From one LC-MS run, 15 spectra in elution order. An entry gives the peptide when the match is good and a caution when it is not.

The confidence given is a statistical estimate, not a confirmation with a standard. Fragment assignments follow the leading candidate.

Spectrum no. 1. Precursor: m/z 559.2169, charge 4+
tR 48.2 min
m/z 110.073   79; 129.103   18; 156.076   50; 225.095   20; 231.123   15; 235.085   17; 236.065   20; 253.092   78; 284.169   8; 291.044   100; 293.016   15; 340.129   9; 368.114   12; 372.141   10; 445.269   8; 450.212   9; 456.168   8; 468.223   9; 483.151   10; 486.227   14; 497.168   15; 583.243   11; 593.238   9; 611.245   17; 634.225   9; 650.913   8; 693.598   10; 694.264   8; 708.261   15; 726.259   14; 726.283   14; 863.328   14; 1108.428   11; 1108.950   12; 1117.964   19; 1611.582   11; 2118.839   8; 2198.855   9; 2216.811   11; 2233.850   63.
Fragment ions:
ion	m/z
y1	156.076
y2	284.169
y4	486.227
y17	2118.839
b2	253.092
b3	368.114
b4	483.151
b5	611.245
b6	726.259
b7	863.328
b13	1611.582
b16^3+	650.913
b17^3+	693.598
y4-18	468.223
b2-18	235.085
b5-18	593.238
b6-18	708.261
a2	225.095
a3	340.129
a5	583.243
precursor	2233.850
HDED internal	497.168
imm. H	110.073
Candidates, best first:
- DHDDKDHDHHDEDHSDKH | 99%

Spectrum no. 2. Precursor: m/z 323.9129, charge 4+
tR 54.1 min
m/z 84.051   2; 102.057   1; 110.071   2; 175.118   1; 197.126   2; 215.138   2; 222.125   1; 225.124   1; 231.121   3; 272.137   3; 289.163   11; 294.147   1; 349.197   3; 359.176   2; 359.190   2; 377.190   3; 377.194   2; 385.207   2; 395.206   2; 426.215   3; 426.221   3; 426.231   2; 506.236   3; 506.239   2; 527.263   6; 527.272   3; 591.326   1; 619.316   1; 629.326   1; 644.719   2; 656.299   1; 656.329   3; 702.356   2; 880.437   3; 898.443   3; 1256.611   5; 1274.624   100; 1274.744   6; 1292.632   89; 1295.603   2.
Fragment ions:
ion	m/z
y1	175.118
y2	289.163
y3	426.221
y4	527.272
y6^2+	385.207
y7	898.443
b3	395.206
y2-17	272.137
y7-18	880.437
b3-18	377.194
b4-18	506.236
b5-18	619.316
a1	102.057
precursor	1292.632
imm. H	110.071
Candidates, best first:
- EKHELETHNR | 90%

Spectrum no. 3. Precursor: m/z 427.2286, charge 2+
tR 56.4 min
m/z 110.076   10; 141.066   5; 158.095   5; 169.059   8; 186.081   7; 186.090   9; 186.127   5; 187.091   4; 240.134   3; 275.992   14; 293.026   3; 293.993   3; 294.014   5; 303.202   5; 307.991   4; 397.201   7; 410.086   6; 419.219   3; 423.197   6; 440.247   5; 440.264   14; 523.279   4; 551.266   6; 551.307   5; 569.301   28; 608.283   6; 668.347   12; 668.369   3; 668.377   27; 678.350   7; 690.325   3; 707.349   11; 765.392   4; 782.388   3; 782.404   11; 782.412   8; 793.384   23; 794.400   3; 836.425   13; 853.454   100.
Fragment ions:
ion	m/z
y3	303.202
y4	440.264
y5	569.301
y6	668.369
y7	782.412
b2	186.090
b5	551.266
b6	608.283
b7	707.349
y5-18	551.307
y7-17	765.392
b2-17	169.059
b7-17	690.325
a2	158.095
precursor	853.454
VEHG internal	423.197
Candidates, best first:
- ANVEHGVK | 99%

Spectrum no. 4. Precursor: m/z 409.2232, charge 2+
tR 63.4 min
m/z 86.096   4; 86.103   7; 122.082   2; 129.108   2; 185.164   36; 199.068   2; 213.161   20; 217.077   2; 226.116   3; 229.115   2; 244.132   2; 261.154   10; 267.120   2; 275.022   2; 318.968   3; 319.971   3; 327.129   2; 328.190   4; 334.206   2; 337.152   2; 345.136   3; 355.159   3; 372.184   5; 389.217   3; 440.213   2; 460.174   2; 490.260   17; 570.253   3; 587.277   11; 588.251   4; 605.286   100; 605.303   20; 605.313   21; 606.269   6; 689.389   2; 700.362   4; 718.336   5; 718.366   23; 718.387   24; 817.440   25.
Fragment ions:
ion	m/z
y2	261.154
y3	389.217
y4	490.260
y5	605.286
y6	718.366
b2	213.161
b3	328.190
y2-17	244.132
y3-17	372.184
y5-18	587.277
y5-17	588.251
y6-18	700.362
a2	185.164
precursor	817.440
DT-18 internal	199.068
DT internal	217.077
LD internal	229.115
DTQ-18 internal	327.129
DTQ internal	345.136
imm. L/I	86.096
Candidates, best first:
- VLDTQNK | 99%

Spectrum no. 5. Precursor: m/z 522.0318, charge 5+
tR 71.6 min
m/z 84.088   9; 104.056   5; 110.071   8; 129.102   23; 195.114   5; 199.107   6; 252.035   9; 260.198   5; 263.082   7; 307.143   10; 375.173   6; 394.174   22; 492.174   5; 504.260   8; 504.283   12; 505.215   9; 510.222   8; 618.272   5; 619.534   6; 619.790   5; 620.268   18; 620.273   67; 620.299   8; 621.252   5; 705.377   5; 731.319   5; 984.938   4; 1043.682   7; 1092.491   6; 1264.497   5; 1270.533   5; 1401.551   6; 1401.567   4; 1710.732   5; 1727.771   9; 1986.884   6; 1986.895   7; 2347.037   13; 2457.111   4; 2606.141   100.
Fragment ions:
ion	m/z
y2	307.143
y3	394.174
y5	620.273
y9	1092.491
y19	2347.037
b3	375.173
b10	1264.497
b11	1401.567
b16	1986.884
y1-18	129.102
y4-18	505.215
y6-18	731.319
y20-18	2457.111
b16-18^2+	984.938
precursor	2606.141
imm. M	104.056
imm. H	110.071
Candidates, best first:
- MKDEHNQEHDHLSQKEPESC[+57.0215]K | 90%

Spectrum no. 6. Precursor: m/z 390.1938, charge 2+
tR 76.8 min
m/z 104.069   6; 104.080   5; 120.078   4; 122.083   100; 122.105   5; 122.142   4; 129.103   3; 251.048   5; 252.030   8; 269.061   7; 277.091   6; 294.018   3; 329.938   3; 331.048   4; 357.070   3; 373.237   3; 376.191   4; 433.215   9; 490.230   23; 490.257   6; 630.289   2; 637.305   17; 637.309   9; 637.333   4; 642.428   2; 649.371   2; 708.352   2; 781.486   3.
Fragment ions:
ion	m/z
y4	376.191
y5	433.215
y6	490.230
y7	637.305
y8	708.352
Candidates, best first:
- AAFGGSGGR | 95%

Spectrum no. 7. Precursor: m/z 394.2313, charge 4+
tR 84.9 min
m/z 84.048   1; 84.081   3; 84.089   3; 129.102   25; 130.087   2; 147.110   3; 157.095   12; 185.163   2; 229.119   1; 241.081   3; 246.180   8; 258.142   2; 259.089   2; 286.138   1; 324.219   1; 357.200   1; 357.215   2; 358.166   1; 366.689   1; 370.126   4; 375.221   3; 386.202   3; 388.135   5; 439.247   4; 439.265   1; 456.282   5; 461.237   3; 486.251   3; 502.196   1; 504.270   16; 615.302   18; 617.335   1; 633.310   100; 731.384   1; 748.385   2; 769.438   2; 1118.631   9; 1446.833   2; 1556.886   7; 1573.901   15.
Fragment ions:
ion	m/z
y1	147.110
y4	504.270
y6	748.385
y9	1118.631
y10^2+	617.335
b4	456.282
y1-18	129.102
y1-17	130.087
y2-17	258.142
y3-17	386.202
y4-18	486.251
y5-18	633.310
y6-17	731.384
b3-17	324.219
b4-17	439.247
precursor	1573.901
imm. K-17	84.081
Candidates, best first:
- KLVDNKKPFTQQK | 90%

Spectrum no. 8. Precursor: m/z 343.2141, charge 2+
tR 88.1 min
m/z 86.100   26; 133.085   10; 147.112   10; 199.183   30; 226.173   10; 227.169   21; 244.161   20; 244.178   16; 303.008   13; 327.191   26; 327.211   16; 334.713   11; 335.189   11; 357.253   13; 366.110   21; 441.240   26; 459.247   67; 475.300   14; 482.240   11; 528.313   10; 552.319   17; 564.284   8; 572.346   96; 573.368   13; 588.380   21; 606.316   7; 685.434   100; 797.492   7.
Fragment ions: none
Candidates, best first: no reliable match

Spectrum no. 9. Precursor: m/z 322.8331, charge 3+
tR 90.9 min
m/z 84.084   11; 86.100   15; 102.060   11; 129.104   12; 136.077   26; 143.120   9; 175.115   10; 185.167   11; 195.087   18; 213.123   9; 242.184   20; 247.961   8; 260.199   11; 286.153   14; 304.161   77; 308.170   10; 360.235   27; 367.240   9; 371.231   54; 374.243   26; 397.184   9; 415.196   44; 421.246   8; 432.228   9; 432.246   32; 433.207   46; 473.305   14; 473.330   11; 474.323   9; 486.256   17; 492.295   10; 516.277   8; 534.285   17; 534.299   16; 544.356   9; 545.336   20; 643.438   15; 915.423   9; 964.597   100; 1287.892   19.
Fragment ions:
ion	m/z
y1	175.115
y2	304.161
y3	433.207
b2	242.184
b3	371.231
b4	534.285
y2-18	286.153
y3-18	415.196
b4-18	516.277
imm. Y	136.077
Candidates, best first:
- KLEYEER | 99%
Another precursor seems to contribute: GHIIAIGRK, 3+, precursor 322.21. Ions: b2 195.087, b3 308.170, y3 360.235, b5 492.295, y5 544.356

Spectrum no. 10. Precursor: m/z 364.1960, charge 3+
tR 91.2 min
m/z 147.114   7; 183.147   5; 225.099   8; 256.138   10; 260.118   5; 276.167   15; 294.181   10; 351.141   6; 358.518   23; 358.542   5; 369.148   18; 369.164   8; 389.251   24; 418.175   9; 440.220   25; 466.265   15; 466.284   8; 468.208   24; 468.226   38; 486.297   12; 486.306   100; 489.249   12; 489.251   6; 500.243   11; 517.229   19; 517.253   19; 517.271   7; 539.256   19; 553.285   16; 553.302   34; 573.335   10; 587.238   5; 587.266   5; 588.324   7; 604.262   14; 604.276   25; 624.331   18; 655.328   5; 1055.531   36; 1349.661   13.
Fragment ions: none
Candidates, best first: unknown

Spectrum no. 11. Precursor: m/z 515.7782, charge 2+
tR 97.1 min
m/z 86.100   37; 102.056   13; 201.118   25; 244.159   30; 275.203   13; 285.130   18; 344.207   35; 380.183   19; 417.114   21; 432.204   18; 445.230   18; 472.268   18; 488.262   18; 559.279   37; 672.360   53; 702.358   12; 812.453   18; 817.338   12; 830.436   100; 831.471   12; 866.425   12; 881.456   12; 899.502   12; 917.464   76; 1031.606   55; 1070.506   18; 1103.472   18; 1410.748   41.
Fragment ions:
ion	m/z
y2	244.159
y4	445.230
y5	559.279
y6	672.360
y8	830.436
y9	917.464
b2	201.118
b5	472.268
y8-18	812.453
b9-18	866.425
Candidates, best first:
- LSSALNSNPK | 99%

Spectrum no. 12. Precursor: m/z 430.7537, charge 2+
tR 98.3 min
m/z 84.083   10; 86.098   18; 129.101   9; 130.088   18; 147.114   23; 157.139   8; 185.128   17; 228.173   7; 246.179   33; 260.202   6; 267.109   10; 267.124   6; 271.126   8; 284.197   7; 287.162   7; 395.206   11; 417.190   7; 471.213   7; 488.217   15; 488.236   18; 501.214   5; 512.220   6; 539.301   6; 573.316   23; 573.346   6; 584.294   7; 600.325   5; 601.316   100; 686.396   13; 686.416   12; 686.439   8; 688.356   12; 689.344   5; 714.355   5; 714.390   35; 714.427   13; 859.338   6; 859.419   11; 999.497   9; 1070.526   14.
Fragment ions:
ion	m/z
y1	147.114
y2	260.202
y5	573.346
b3	417.190
b4	488.236
b5	601.316
b6	714.390
y1-18	129.101
y1-17	130.088
b2-17	271.126
b4-17	471.213
b5-17	584.294
a5	573.316
a6	686.416
AI internal	185.128
imm. K-17	84.083
imm. L/I	86.098
Candidates, best first:
- MREAIIK | 90%

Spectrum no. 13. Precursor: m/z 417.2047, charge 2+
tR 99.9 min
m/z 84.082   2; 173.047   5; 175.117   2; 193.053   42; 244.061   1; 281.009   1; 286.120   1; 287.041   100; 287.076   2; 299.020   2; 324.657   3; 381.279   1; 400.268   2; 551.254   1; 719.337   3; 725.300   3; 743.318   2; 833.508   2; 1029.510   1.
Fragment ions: none
Candidates, best first: no reliable match

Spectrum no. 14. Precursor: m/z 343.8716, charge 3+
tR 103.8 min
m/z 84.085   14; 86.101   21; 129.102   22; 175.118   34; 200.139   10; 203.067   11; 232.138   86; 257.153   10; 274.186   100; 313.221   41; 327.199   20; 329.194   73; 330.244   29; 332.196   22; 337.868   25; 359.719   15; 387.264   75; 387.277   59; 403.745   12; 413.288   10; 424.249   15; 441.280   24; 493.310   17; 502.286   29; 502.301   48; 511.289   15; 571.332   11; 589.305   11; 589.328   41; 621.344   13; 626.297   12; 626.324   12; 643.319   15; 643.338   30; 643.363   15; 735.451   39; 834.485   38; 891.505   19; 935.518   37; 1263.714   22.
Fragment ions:
ion	m/z
y1	175.118
y2	274.186
y4	502.301
y5	589.328
b2	200.139
b3	313.221
b4	441.280
b6	643.338
b4-17	424.249
b5-17	511.289
a4	413.288
precursor-18^3+	337.868
SD internal	203.067
Candidates, best first:
- KAIQSDIVR | 99%

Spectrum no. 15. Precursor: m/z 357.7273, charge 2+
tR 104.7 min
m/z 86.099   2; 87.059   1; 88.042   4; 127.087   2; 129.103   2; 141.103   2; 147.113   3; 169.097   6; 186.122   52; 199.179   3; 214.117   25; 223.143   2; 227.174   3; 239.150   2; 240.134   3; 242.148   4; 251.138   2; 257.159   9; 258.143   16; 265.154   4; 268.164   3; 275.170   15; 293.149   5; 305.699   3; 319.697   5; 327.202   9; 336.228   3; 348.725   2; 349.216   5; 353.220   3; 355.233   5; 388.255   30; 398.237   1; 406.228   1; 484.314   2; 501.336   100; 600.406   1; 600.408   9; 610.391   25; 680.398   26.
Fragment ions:
ion	m/z
y1	147.113
y4	388.255
y5	501.336
y6	600.408
b2	214.117
b3	327.202
y1-18	129.103
y5-17	484.314
a2	186.122
precursor-18^2+	348.725
precursor-17^2+	349.216
LGA internal	242.148
LGAI internal	355.233
Candidates, best first:
- NVLGAIK | 65%
- other | 35%

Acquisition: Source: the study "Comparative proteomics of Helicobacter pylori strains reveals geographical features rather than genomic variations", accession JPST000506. Recorded for this sample: organism: Helicobacter pylori. For digestion, trypsin was used.